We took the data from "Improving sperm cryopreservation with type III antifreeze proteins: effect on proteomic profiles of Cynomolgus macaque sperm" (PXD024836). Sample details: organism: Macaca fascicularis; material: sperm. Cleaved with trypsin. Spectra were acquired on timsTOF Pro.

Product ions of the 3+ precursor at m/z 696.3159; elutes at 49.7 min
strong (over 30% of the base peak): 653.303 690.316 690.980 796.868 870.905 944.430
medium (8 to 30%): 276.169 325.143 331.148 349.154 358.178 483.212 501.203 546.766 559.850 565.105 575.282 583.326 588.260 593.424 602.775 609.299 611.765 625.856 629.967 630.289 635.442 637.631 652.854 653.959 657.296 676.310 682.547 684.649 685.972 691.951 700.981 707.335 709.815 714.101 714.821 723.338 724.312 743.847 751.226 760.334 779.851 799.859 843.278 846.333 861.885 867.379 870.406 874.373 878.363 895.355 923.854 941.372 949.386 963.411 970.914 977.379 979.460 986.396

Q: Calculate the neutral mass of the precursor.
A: Neutral mass = 3 × (m/z − 1.00728) = 2085.926 Da.

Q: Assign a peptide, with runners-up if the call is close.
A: EAFFFHDTPKEEEWFK (99%)

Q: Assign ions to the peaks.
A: 609.30: y4, 867.38: y6, 546.77: y8(2+), 723.34: y11(2+), 796.87: y12(2+), 870.41: y13(2+), 979.46: y15(2+), 653.30: y15(3+), 970.91: b15(2+), 276.17: y2-H2O, 714.82: y11-NH3(2+), 861.89: y13-NH3(2+), 690.32: prec-H2O(3+), 501.20: internal FHDT